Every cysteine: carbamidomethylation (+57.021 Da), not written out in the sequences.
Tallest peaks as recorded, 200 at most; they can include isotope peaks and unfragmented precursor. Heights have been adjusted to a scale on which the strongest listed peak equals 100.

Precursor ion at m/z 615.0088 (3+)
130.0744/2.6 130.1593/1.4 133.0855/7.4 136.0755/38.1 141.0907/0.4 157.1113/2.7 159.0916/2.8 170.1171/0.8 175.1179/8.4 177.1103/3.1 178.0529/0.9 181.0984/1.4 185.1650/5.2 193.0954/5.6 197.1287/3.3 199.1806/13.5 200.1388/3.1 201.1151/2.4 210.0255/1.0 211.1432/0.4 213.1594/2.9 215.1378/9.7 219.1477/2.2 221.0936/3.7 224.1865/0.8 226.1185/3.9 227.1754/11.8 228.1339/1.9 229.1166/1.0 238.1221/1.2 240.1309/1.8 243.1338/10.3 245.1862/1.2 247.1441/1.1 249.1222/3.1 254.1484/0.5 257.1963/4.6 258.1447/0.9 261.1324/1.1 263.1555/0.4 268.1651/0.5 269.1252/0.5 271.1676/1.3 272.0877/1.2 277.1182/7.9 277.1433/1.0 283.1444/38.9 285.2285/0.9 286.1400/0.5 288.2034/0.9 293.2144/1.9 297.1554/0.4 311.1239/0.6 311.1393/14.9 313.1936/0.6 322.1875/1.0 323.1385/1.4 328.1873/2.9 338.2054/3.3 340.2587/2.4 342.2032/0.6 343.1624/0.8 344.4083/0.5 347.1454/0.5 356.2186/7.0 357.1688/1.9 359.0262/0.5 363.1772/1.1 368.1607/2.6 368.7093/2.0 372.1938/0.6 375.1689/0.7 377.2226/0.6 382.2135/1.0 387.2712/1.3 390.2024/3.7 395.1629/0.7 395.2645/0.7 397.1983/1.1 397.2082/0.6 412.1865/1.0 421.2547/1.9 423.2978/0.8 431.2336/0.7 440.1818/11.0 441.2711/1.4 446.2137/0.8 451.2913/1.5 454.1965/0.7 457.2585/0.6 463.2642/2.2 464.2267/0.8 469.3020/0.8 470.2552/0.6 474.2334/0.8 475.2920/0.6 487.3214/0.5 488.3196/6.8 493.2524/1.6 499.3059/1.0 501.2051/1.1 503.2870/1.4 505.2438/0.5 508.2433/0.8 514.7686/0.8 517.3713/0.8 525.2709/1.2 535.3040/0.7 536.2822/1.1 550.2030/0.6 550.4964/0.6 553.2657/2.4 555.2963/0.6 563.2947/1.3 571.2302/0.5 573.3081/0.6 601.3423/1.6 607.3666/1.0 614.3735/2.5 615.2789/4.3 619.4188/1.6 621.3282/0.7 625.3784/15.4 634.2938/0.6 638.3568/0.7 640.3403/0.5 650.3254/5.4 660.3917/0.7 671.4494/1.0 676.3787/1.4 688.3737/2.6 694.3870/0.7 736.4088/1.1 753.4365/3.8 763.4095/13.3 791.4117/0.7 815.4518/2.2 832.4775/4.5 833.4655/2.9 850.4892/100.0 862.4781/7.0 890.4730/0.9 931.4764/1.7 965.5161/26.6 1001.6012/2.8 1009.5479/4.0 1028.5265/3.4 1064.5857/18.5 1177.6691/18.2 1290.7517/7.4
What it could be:
1. YFEIILVDPQHTVIR (very strong, 99%)
Molecular formula: C87H135N21O23; Precursor mass error: +0.3 ppm; Explained intensity: 72%; Bond coverage: 13 of 14; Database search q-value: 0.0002; Stretches of unproven order: Y1-F2
Peaks accounted for: 850.4892 = y7+; 283.1444 = a2+; 136.0755 = immonium Y; 965.5161 = y8+; 1064.5857 = y9+; 1177.6691 = y10+; 625.3784 = y5+; 311.1393 = b2+; 199.1806 = int II-CO; 227.1754 = int II; 440.1818 = b3+; 243.1338 = int EI; 215.1378 = int EI-CO; 175.1179 = y1+; 277.1182 = int FE; 1290.7517 = y11+; 356.2186 = int EII; 488.3196 = y4+; 185.1650 = int LV-CO; 832.4775 = y7-H2O+; 226.1185 = int PQ; 753.4365 = y6+; 390.2024 = int FEI; 338.2054 = int EII-H2O; 249.1222 = int FE-CO; 833.4655 = y7-NH3+; 213.1594 = int LV; 328.1873 = int LVD; 553.2657 = b4+; 340.2587 = int IIL; 368.7093 = y6-NH3++; 503.2870 = int FEII; 441.2711 = int ILVD; 676.3787 = int PQHTVI; 563.2947 = int PQHTV; 387.2712 = y3+; 525.2709 = a4+; 736.4088 = y6-NH3+; 363.1772 = int PQH; 607.3666 = y5-H2O+; 412.1865 = a3+; 288.2034 = y2+; 469.3020 = int EIIL; 464.2267 = int PQHT; 313.1936 = y5++; 372.1938 = int FEI-H2O; 377.2226 = y6++
Probable second peptide in the scan: GYFVLNDVFR (2+, m/z 615.32): 221.0936 = b2+; 322.1875 = y2+; 368.1607 = b3+; 421.2547 = y3+; 536.2822 = y4+; 650.3254 = y5+; 763.4095 = y6+; 862.4781 = y7+; 1009.5479 = y8+

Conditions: Protonema extracts; anti-GFP (GFP-Trap) immunoprecipitation of Citrine-tagged AARE; SDS-PAGE band excision or on-bead trypsin digestion, C18 StageTips; nanoLC-MS/MS on Orbitrap Q Exactive Plus; Mascot and MaxQuant label-free quantification. Conditions of this sample: organism: Physcomitrella patens. Proteins were cut into peptides with trypsin.